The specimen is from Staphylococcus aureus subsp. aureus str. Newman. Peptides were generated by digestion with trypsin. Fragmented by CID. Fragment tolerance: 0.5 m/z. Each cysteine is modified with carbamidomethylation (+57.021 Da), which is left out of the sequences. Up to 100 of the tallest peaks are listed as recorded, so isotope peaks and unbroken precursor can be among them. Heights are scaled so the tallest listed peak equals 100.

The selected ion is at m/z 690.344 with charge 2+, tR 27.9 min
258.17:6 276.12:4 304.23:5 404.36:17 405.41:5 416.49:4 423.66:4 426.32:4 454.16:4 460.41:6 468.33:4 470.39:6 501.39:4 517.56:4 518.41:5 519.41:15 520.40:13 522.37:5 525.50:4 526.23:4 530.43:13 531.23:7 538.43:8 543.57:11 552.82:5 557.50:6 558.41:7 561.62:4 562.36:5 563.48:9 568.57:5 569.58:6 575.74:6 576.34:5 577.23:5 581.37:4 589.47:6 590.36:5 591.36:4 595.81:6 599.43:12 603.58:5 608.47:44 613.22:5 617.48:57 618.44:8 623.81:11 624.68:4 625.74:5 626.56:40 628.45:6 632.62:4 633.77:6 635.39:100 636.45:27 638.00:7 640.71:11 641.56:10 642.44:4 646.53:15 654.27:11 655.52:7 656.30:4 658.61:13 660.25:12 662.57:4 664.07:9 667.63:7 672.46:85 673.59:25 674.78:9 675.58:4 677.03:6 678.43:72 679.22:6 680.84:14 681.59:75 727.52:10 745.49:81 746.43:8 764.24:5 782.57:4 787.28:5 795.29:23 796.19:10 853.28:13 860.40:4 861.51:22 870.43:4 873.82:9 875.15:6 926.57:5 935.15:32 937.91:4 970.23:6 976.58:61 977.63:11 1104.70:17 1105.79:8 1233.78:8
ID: LSYRDPEDKEK
ID confidence: 0.99
Mods: none; Calculated mass: 1378.6729 Da; Intensity explained: 40%; Protein: Threonine--tRNA ligase (thrS, A6QHL6); Observed mass: 1378.673 Da
Peak assignments: y3 404.36, y4 519.41, y6 745.49, y7 860.40, b4 520.40, b5 635.39, b7 861.51, b8 976.58, b9 1104.70, b10 1233.78, y4-H2O 501.39, y6-H2O 727.52, b10^2+ or b5-H2O 617.48, prec-H2O^2+ 681.59, y3 isotope 405.41, b5 isotope 636.45, y6 isotope 746.43, b8 isotope 977.63, b9 isotope 1105.79